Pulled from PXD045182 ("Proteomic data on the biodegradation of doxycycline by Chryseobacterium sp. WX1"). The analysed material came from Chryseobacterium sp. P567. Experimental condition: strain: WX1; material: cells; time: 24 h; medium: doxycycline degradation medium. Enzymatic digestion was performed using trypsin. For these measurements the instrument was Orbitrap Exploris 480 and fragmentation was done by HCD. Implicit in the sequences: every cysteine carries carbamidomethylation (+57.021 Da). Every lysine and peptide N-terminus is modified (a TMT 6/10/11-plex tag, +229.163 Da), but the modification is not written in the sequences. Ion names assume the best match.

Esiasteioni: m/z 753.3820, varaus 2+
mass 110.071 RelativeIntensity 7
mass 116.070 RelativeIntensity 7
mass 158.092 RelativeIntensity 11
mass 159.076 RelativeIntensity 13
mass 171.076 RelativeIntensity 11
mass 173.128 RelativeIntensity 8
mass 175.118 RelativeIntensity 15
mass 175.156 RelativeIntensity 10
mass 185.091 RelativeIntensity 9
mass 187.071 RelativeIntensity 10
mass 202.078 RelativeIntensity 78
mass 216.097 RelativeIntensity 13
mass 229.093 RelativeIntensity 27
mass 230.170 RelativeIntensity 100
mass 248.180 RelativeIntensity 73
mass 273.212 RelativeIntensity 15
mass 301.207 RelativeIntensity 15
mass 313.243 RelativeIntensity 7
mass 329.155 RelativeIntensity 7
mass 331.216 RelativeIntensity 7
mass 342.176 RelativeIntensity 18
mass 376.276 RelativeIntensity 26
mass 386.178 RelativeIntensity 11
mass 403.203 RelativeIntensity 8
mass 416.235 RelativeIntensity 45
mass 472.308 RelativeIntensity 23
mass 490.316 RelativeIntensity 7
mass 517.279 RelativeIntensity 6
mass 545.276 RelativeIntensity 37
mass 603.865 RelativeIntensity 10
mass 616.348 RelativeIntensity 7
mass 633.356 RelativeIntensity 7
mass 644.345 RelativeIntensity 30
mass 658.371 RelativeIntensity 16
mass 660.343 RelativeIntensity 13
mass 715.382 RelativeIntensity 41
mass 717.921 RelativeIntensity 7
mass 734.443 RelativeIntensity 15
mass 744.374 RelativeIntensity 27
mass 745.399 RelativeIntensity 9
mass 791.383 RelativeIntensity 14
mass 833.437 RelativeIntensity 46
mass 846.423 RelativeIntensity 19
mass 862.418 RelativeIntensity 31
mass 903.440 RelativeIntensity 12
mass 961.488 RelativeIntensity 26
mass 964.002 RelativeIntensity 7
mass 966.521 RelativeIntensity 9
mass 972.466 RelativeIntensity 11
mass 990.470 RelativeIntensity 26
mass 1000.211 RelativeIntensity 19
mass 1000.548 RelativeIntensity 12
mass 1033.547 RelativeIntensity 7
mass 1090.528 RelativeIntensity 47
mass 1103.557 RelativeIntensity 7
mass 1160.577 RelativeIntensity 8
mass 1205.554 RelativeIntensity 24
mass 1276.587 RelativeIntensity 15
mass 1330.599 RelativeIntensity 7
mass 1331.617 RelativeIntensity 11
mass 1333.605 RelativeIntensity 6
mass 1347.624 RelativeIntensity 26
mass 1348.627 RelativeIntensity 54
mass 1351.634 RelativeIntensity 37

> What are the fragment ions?
| m/z | ion |
|---|---|
| 175.12 | y1+ +R |
| 403.20 | y5+ |
| 660.34 | y8+ +GSI |
| 791.38 | y9+ +M |
| 862.42 | y10+ +A |
| 961.49 | y11+ +V |
| 1090.53 | y12+ +E |
| 1205.55 | y13+ +D |
| 301.21 | b1+ +A |
| 416.24 | b2+ +D |
| 545.28 | b3+ +E |
| 644.35 | b4+ +V |
| 715.38 | b5+ +A |
| 846.42 | b6+ +M |
| 903.44 | b7+ +G |
| 990.47 | b8+ +S |
| 1103.56 | b9+ +I |
| 1160.58 | b10+ +G |
| 158.09 | y1-NH3+ |
| 329.16 | y4-NH3+ |
| 386.18 | y5-NH3+ |
| 972.47 | b8-H2O+ |
| 273.21 | a1+ |
| 517.28 | a3+ |
| 616.35 | a4+ |
| 744.37 | prec-H2O++ |
| 229.09 | internal GGGG |
| 230.17 | intact tag |

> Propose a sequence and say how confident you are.
* ADEVAMGSIGGGGR [very high, 99%]

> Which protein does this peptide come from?
Histidine--tRNA ligase (hisS, A0AAD0YTZ6, Chryseobacterium indologenes), residues 307 to 320.